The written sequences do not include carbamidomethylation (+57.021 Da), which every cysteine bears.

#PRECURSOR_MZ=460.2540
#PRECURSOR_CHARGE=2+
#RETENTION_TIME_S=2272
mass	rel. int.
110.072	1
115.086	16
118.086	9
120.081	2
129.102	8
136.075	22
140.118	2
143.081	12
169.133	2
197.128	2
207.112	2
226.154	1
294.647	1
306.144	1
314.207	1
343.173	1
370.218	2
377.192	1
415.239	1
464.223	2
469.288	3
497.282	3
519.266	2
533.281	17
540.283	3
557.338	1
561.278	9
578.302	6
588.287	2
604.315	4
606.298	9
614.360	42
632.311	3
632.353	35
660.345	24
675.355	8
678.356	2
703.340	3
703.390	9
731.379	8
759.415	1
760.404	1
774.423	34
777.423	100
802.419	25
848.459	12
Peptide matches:
  AAYGRSPVV (0.99)
Modified residues: none | Matched intensity: 67% | From protein: Transducin-like enhancer protein 4 (TLE4, Q04727) | Observed mass: 918.493 Da | Stretches of unproven order: P7-V8
Fragment matches: 118.086 is y1 +V; 314.207 is y3 +PV; 557.338 is y5 +RS; 614.360 is y6 +G; 777.423 is y7 +Y; 848.459 is y8 +A; 143.081 is b2 +AA; 306.144 is b3 +Y; 519.266 is b5 +GR; 606.298 is b6 +S; 802.419 is b8 +PV; 759.415 is y7-H2O; 588.287 is b6-H2O; 294.647 is b6-H2O++; 343.173 is b7-H2O++; 115.086 is a2; 578.302 is a6; 774.423 is a8; 169.133 is int. PV-CO; 197.128 is int. PV; 377.192 is int. YGR; 464.223 is int. YGRS; 136.075 is imm Y

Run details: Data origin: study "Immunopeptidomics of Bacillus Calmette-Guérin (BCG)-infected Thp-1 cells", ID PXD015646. Sample conditions: organism: Homo sapiens infected with Mycobacterium bovis BCG; strain: THP-1; material: macrophage-like cells (PMA-differentiated); treatment: infection with BCG-GFP; extract: HLA class I-bound peptides (W6/32 immunoprecipitation); fraction: pooled even HPLC fractions. Prep note: protease digestion skipped. The experiment used Orbitrap Fusion Lumos as its mass spectrometer.